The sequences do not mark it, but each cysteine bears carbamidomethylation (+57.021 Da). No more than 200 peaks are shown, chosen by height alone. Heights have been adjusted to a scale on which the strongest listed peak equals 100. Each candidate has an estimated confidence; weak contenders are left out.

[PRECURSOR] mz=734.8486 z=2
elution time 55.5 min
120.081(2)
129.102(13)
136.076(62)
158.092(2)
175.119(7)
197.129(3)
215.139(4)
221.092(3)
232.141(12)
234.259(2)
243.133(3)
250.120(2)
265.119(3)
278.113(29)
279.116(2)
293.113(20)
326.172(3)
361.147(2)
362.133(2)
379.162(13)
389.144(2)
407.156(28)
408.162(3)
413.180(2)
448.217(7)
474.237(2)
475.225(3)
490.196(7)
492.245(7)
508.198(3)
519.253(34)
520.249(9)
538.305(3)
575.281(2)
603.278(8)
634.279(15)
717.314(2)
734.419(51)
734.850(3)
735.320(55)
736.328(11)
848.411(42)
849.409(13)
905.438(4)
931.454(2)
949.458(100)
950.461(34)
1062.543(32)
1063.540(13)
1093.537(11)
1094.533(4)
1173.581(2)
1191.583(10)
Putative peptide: GGYEITITDASEGR
Confidence: confident
Competing matches: none found
PTMs: none; Theoretical neutral mass: 1467.6842 Da; Precursor mass error: -1.0 ppm; Share of listed intensity explained: 72%; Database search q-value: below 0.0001; Organism: Solanum lycopersicum; Measured neutral mass: 1467.683 Da
What each peak is: 136.076 immonium Y, 158.092 y1-NH3, 175.119 y1, 197.129 IT-H2O internal, 215.139 IT internal, 221.092 GY internal, 232.141 y2, 243.133 EI internal, 250.120 a3, 265.119 YE-CO internal, 278.113 b3, 279.116 b3 iso1, 293.113 YE internal, 379.162 a4, 389.144 b4-H2O, 407.156 b4, 408.162 b4 iso1, 448.217 y4, 519.253 y5, 603.278 b6-H2O, 634.279 y6, 717.314 y7-H2O, 734.850 precursor 2+, 848.411 y8, 849.409 y8 iso1, 931.454 y9-H2O, 949.458 y9, 950.461 y9 iso1, 1062.543 y10, 1063.540 y10 iso1, 1173.581 y11-H2O, 1191.583 y11

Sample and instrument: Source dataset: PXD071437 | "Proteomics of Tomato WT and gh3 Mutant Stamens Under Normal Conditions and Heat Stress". In terms of species, the sample is from Solanum lycopersicum. Sample details: strain: Micro-Tom; material: stamens from 10 mm floral buds. Protein digestion was performed with trypsin. Source instrument: Q Exactive.